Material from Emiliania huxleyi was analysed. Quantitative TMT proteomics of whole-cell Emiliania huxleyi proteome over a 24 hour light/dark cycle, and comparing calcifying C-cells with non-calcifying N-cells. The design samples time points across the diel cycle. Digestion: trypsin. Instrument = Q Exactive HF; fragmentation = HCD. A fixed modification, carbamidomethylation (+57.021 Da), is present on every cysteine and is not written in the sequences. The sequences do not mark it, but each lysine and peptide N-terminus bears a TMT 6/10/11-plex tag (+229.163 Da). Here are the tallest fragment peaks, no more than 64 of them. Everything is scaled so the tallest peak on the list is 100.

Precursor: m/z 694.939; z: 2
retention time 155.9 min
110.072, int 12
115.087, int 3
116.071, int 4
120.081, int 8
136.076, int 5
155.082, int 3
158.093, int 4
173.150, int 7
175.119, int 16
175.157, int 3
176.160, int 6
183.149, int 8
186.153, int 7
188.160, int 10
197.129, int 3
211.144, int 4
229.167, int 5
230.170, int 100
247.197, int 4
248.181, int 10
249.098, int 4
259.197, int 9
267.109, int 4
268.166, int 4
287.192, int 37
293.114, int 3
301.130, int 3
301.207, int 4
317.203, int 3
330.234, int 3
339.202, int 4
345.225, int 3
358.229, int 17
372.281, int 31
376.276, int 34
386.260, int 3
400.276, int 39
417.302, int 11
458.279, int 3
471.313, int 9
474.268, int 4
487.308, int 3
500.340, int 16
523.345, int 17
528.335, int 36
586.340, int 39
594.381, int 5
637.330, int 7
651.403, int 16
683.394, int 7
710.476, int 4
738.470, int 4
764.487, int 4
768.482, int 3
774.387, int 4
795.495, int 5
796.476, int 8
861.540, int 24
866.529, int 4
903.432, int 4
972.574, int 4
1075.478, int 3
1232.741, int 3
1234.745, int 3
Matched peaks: y(1) +K (376.276), y(2) +F (523.345), y(3) +A (594.381), y(4) +G (651.403), y(5) +L (764.487), y(6) +P (861.540), b(1) +G (287.192), b(2) +L (400.276), b(3) +Q (528.335), b(5) +PL (738.470), b(6) +G (795.495), b(7) +A (866.529), y(7)-NH3 (972.574), a(1) (259.197), a(2) (372.281), a(3) (500.340), a(5) (710.476), internal PL-CO (183.149), internal PL (211.144), internal PLG (268.166), internal LQP (339.202), imm. F (120.081), tag ion (230.170)
Peptide: GLQPLGAFK
Probability correct: 0.99
PTMs: only the fixed ones
Molecular formula: C60[13C]8H111N13[15N]2O15
Calculated monoisotopic mass: 1387.8593 Da
Share of listed intensity explained: 62%
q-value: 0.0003
Measured neutral mass: 1387.863 Da
Order not shown by the fragments: none